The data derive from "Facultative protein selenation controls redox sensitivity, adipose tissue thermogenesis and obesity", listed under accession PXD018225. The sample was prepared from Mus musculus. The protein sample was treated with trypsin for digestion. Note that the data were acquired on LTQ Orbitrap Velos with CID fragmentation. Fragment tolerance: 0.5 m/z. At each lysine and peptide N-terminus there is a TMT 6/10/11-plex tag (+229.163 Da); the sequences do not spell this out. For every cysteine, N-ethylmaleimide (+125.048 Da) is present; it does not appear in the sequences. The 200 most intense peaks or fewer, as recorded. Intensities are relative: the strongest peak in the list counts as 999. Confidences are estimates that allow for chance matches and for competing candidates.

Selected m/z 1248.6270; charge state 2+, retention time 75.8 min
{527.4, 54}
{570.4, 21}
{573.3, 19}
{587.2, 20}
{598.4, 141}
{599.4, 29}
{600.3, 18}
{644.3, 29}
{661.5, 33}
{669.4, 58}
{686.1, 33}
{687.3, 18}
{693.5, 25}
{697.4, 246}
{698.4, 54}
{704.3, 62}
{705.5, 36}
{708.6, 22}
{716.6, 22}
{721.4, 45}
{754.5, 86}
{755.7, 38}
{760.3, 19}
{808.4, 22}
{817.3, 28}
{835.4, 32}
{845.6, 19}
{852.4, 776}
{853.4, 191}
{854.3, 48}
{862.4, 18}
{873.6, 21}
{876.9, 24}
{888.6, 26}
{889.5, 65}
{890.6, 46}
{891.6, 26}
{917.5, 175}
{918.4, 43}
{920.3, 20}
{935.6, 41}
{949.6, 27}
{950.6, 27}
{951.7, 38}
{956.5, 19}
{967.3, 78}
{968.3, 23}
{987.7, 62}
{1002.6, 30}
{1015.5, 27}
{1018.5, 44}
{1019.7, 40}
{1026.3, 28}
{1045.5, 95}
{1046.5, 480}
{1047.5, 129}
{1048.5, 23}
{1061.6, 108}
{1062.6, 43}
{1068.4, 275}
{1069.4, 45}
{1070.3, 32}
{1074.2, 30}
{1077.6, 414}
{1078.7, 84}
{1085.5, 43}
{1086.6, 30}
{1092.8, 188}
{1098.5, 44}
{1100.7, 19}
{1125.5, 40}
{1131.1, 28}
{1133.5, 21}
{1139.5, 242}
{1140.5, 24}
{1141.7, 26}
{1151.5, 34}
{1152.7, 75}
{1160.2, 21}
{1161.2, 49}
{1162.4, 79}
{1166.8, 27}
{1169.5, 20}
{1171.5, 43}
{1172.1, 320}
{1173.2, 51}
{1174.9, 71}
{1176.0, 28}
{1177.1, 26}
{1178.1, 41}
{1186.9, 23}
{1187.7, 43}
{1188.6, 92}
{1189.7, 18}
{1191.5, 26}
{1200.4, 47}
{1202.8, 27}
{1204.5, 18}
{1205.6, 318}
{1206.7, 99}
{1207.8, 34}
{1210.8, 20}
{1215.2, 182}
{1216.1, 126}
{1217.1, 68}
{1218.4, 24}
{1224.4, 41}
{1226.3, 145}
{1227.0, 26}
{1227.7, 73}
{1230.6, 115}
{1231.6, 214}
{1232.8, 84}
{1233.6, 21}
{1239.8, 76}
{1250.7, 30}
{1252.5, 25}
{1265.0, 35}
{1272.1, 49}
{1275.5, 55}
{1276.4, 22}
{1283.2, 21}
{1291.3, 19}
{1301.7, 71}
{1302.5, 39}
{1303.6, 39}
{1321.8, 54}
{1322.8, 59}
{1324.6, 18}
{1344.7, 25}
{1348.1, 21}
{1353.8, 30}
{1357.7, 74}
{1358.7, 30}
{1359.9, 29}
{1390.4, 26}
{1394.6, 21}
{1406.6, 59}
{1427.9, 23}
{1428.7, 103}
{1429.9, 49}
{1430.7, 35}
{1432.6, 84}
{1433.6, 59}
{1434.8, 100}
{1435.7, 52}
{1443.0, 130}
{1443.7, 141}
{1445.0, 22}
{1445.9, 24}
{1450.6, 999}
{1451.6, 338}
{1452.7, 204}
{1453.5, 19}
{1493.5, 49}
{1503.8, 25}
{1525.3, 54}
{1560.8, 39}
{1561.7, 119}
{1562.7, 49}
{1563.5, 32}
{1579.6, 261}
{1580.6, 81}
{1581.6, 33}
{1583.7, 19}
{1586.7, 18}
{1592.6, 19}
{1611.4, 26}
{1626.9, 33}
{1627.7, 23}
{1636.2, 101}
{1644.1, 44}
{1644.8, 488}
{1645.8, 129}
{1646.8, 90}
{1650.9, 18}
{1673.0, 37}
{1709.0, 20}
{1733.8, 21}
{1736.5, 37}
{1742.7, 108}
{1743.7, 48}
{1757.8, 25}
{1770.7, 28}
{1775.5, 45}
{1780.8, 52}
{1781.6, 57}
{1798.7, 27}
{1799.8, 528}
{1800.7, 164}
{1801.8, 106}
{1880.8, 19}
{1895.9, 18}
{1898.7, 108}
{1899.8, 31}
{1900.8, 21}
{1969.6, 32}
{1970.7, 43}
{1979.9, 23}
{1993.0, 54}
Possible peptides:
#1 IPSAVGYQ[Deamidated]PTLATDMGTMQER	near certain, 99%
Elemental formula: C104[13C]4H175N26[15N]O36S2 | Monoisotopic mass: 2495.2239 Da | Precursor error: +6.2 ppm | Bonds covered: 13 of 20 | Protein match: ATP synthase F(1) complex catalytic subunit beta, mitochondrial (Atp5f1b, P56480) | Protein positions: 325-345 | Protein's organism: Mus musculus
Identified fragments: {"1450.6": "y13", "852.4": "y7", "1799.8": "y16", "1644.8": "b14", "1046.5": "b8", "1077.6": "y20++", "1451.6": "y13 13C", "1068.4": "y9", "1579.6": "y14", "697.4": "b5", "1139.5": "y10", "853.4": "y7 13C", "917.5": "b7", "1800.7": "y16 13C", "598.4": "b4", "1047.5": "b8 13C", "1645.8": "b14 13C", "1561.7": "y14-H2O", "1898.7": "y17", "1742.7": "y15", "1428.7": "b12", "754.5": "b6", "1432.6": "y13-H2O", "1580.6": "y14 13C", "967.3": "y8", "1357.7": "b11", "889.5": "a7", "704.3": "y6-NH3", "669.4": "a5", "527.4": "b3", "698.4": "b5 13C", "1429.9": "b12 13C", "1743.7": "y15 13C", "721.4": "y6", "1069.4": "y9 13C", "1018.5": "a8", "918.4": "b7 13C", "755.7": "b6 13C", "1626.9": "b14-H2O", "1899.8": "y17 13C", "1358.7": "b11 13C", "599.4": "b4 13C", "1252.5": "y11", "1140.5": "y10 13C", "1627.7": "b14-H2O 13C", "968.3": "y8 13C"}